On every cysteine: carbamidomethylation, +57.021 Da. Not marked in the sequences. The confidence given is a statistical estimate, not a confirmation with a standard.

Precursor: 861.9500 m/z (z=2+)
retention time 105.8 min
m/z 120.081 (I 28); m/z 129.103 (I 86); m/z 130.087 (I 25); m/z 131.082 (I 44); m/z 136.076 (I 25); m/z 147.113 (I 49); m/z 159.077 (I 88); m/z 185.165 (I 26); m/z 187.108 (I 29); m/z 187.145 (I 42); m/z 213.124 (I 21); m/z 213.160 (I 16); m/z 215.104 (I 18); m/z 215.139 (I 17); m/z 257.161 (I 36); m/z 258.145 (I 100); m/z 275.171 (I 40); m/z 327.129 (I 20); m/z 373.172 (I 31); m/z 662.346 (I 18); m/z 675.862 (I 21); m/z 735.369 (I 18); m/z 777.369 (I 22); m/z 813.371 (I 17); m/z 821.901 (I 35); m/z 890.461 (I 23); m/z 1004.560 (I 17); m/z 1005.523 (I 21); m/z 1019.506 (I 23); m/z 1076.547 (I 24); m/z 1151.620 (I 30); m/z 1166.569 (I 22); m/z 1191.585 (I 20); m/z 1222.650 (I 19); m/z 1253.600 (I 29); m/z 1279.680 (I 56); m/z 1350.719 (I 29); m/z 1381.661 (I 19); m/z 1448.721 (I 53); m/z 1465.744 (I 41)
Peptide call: SAVDAGAFIRPTFDQK (0.99)
Modified residues: none; Molecular formula: C77H119N21O24; Matched intensity: 66%; Bond coverage: 10 of 15; From protein: Ubiquitin carboxyl-terminal hydrolase (usp-5, A0A8D9I6U5); Protein's organism: Caenorhabditis elegans; Neutral mass: 1721.885 Da
Fragment assignments:
m/z 120.081 (I 28) imm. F; m/z 129.103 (I 86) y1-H2O; m/z 130.087 (I 25) y1-NH3; m/z 131.082 (I 44) a2; m/z 136.076 (I 25) unknown; m/z 147.113 (I 49) y1; m/z 159.077 (I 88) b2; m/z 185.165 (I 26) unknown; m/z 187.108 (I 29) internal VD-CO; m/z 187.145 (I 42) unknown; m/z 213.124 (I 21) unknown; m/z 213.160 (I 16) unknown; m/z 215.104 (I 18) internal VD; m/z 215.139 (I 17) unknown; m/z 257.161 (I 36) y2-H2O; m/z 258.145 (I 100) b3; m/z 275.171 (I 40) y2; m/z 327.129 (I 20) unknown; m/z 373.172 (I 31) b4; m/z 662.346 (I 18) unknown; m/z 675.862 (I 21) y12(2+); m/z 735.369 (I 18) y6; m/z 777.369 (I 22) unknown; m/z 813.371 (I 17) unknown; m/z 821.901 (I 35) unknown; m/z 890.461 (I 23) unknown; m/z 1004.560 (I 17) y8; m/z 1005.523 (I 21) unknown; m/z 1019.506 (I 23) unknown; m/z 1076.547 (I 24) unknown; m/z 1151.620 (I 30) y9; m/z 1166.569 (I 22) unknown; m/z 1191.585 (I 20) unknown; m/z 1222.650 (I 19) y10; m/z 1253.600 (I 29) unknown; m/z 1279.680 (I 56) y11; m/z 1350.719 (I 29) y12; m/z 1381.661 (I 19) unknown; m/z 1448.721 (I 53) b14; m/z 1465.744 (I 41) y13
Another precursor seems to contribute: TLQQSFEIDETVASR (2+, m/z 862.43): b2 215.139, y6 662.346, y7 777.369, y8 890.461, y9 1019.506, y10 1166.569, y11 1253.600, y12 1381.661

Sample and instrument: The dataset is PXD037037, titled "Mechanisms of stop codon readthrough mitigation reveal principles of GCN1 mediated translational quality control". Species listed for the study: Caenorhabditis elegans and Homo sapiens. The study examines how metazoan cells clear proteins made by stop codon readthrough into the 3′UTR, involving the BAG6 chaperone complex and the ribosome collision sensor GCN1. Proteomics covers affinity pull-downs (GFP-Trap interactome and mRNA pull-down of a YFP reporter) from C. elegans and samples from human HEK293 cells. Proteolysis was carried out with trypsin. Spectra from Q Exactive HF, fragmentation method HCD.